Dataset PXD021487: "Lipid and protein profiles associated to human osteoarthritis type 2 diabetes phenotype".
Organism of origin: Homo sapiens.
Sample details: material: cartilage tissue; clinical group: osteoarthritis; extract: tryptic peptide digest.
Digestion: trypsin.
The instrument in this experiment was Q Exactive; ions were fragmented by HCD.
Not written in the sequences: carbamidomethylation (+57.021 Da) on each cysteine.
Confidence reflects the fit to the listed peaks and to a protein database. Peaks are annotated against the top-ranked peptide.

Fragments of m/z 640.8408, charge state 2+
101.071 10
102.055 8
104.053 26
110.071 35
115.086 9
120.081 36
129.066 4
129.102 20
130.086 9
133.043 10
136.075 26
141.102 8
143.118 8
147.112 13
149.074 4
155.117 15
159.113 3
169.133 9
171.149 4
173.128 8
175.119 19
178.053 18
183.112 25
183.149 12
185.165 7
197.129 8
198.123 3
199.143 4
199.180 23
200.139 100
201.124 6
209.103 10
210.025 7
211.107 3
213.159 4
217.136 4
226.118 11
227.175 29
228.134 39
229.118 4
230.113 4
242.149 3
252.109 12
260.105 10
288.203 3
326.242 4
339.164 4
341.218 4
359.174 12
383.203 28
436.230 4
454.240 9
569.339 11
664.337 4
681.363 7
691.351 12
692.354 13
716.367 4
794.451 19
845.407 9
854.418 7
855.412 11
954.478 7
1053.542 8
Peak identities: y3 +HNI 383.203, y4 +A 454.240, y6 +NL 681.363, y7 +L 794.451, y9 +MQ 1053.542, b2 +NL 228.134, b3 +M 359.174, y2-NH3 229.118, y4-H2O 436.230, y6-NH3 664.337, b2-NH3 211.107, a2 200.139, internal LNL 341.218, immonium Q 101.071, immonium M 104.053, immonium H 110.071
Interpretation: NLMQLNLAHNI (0.99)
PTMs: none; Matched intensity: 38%; Bond coverage: 6 of 10; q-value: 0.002; Source protein: Prolargin (PRELP, P51888); Measured neutral mass: 1279.667 Da